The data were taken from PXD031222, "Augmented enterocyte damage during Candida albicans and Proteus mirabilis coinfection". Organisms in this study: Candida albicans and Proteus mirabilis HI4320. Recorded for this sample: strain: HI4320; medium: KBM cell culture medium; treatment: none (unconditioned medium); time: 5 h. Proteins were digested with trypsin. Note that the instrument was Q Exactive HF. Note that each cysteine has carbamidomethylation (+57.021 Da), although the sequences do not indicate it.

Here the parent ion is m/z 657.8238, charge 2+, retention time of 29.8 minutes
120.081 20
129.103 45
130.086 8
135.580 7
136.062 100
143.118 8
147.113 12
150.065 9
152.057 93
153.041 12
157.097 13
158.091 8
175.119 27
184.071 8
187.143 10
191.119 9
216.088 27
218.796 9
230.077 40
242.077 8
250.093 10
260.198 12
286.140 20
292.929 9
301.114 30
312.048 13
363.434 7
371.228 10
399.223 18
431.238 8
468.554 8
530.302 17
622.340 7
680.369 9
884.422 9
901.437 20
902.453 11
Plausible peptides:
  NDALNQEVQGAR (99%)
Elemental formula: C52H87N19O21 | Calculated monoisotopic mass: 1313.6324 Da | Error: +0.5 ppm | Share of listed intensity explained: 23% | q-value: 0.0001 | From protein: Cell division protein ZapB (zapB, B4F168)
Peak identities:
  158.091 y1-NH3
  175.119 y1
  230.077 b2
  301.114 b3
  431.238 y4
  530.302 y5
  884.422 b8
  901.437 y8